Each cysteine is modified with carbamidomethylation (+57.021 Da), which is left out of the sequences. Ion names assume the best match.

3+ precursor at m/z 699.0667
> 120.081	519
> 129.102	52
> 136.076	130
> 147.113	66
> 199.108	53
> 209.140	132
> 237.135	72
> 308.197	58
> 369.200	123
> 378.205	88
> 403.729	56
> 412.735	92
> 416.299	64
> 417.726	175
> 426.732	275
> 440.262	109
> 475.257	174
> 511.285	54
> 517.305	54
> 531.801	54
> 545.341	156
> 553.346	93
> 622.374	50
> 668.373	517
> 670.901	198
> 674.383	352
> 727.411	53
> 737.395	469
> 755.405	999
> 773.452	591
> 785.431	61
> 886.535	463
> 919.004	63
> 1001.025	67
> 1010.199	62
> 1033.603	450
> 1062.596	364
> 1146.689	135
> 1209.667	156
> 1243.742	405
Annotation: y1 +K (147.113); y3 +RI (416.299); y4 +E (545.341); y5 +E (674.383); y6 +V (773.452); y7 +L (886.535); y8 +F (1033.603); y8(2+) (517.305); y9 +L (1146.689); y10 +P (1243.742); y10(2+) (622.374); y11(2+) +P (670.901); b4 (440.262); b5 +L (553.346); b6 +D (668.373); b7 +S (755.405); b7(2+) (378.205); b8(2+) +P (426.732); b9(2+) +P (475.257); b10 +L (1062.596); b10(2+) (531.801); b11 +F (1209.667); y1-H2O (129.102); b7-H2O (737.395); b7-H2O(2+) (369.200); b8-H2O(2+) (417.726); a7 (727.411); internal PPL (308.197); Imm-F (120.081)
Putative peptide: [Acetyl]-ARVALDSPPLFLVEERIK
Confidence: 0.99
PTMs: acetylation on the N-terminus; Organism: Trichoplusia ni; Observed mass: 2094.178 Da; Order not shown by the fragments: A1-A4, R16-I17

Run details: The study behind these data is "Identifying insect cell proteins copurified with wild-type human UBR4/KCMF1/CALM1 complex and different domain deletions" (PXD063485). The sample under study is from Trichoplusia ni. Sample details: strain: High Five cells; material: purified recombinant human UBR4/KCMF1/CALM1 complex with copurified insect proteins; extract: HisTrap affinity and size-exclusion purification. Digestion enzyme: trypsin. Instrument: Orbitrap Exploris 480; fragmentation: HCD.